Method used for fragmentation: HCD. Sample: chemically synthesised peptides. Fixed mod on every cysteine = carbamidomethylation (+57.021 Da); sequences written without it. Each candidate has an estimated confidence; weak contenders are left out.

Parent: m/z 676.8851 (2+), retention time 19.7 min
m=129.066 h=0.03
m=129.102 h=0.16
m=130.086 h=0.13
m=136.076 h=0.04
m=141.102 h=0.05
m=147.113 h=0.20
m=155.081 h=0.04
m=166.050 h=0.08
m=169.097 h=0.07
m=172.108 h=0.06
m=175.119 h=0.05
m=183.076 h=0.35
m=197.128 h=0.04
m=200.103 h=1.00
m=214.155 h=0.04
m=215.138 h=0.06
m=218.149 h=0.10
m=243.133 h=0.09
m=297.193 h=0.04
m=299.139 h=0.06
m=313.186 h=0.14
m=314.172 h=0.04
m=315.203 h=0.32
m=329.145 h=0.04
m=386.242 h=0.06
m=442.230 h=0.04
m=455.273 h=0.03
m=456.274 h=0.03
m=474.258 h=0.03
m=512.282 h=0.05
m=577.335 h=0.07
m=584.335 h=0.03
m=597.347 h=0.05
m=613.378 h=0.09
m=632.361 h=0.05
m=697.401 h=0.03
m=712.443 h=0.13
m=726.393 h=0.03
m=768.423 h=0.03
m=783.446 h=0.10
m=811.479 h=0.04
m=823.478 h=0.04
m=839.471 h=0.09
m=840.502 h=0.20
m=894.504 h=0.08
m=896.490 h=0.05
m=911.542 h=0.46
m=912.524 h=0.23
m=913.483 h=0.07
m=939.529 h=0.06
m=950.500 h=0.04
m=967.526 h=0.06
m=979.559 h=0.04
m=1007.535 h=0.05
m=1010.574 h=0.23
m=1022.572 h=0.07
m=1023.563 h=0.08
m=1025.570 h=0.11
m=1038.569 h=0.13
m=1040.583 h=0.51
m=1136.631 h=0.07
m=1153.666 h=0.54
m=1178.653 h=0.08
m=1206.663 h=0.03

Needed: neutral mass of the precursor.
1351.756 Da. Working: subtract the proton mass 1.00728 from the m/z, then multiply by 2.

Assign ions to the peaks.
147.11 y(1); 218.15 y(2); 315.20 y(3); 386.24 y(4); 613.38 y(6); 712.44 y(7); 840.50 y(8); 911.54 y(9); 456.27 y(9)++; 1040.58 y(10); 1153.67 y(11); 577.34 y(11)++; 200.10 b(2); 313.19 b(3); 442.23 b(4); 896.49 b(8); 967.53 b(9); 1038.57 b(10); 1206.66 b(12); 129.10 y(1)-H2O; 130.09 y(1)-NH3; 297.19 y(3)-H2O; 823.48 y(8)-NH3; 894.50 y(9)-NH3; 1022.57 y(10)-H2O; 1023.56 y(10)-NH3; 512.28 y(10)-NH3++; 1136.63 y(11)-NH3; 632.36 y(12)-H2O++; 183.08 b(2)-NH3; 950.50 b(9)-NH3; 172.11 a(2); 939.53 a(9); 1010.57 a(10); 141.10 AP-CO internal; 169.10 AP internal; 215.14 LE-CO internal; 243.13 LE internal; 314.17 LEA internal; 329.15 EAQ internal; 455.27 AQVR internal

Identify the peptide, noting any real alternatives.
AQLEAQVRAAPAK
Probability correct: 99%

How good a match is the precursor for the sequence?
The calculated m/z is 676.8859, so the error is -1.1 ppm.

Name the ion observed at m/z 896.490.
The peak at m/z 896.490 is the ion b(8), which here means the first 8 residues (AQLEAQVR), charge 1+.